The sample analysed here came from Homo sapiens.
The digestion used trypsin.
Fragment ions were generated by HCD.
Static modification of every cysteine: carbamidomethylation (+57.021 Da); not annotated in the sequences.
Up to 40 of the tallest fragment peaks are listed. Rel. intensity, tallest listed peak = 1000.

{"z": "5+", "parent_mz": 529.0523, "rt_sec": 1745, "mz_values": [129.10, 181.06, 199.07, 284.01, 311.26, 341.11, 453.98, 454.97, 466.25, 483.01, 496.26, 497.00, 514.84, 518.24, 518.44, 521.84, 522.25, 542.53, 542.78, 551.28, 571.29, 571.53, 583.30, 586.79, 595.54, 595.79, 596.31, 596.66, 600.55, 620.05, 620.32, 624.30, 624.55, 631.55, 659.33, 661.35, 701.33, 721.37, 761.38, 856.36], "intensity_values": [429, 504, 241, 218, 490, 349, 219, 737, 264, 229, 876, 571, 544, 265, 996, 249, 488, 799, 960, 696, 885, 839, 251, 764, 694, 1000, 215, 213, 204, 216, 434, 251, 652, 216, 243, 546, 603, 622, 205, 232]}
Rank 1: EDNDGEGHARPQSGMKPLTEGMRK picked at isotope +1
Confidence: 60%
Not ruled out: something unlisted 40%
Precursor neutral mass: 2640.225 Da (M+1 peak)
Assigned peaks: 721.37 is y6; 620.32 is y5; 129.10 is y1-H2O; 341.11 is b3-H2O; 466.25 is y8²⁺; 659.33 is y12-NH3²⁺; 596.31 is y16³⁺; 761.38 is y21³⁺